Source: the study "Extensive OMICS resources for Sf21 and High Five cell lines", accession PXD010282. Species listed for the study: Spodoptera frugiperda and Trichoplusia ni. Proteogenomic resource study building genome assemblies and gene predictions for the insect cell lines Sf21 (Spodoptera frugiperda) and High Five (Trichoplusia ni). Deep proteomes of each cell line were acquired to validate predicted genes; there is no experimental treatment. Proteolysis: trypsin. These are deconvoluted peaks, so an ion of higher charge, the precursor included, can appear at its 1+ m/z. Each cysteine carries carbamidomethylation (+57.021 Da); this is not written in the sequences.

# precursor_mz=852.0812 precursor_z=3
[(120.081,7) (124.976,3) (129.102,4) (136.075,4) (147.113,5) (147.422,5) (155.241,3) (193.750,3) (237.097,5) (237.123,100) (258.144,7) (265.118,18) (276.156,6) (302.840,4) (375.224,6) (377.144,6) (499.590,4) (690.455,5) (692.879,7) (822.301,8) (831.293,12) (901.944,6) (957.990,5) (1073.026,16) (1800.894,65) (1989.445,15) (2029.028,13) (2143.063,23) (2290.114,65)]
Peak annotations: 120.081 is immonium F, 129.102 is y1-H2O, 136.075 is immonium Y, 147.113 is y1, 237.123 is a2, 258.144 is y2-H2O, 265.118 is b2, 276.156 is y2, 375.224 is y3, 377.144 is int(FDN), 692.879 is y12++, 1800.894 is y16, 2143.063 is y19, 2290.114 is y20
Top hit: TYFDNLSVDDAPKRDVDEVVEK 90%
PTMs: none | Theoretical neutral mass: 2553.2235 Da | Bond coverage: 7 of 21 | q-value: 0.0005 | From protein: Kinesin-like protein KIF20B isoform X1 (LOC113499871, A0A7E5W7P1) | Species: Trichoplusia ni | Order not shown by the fragments: T1-Y2, D4-L6, S7-D10, A11-V19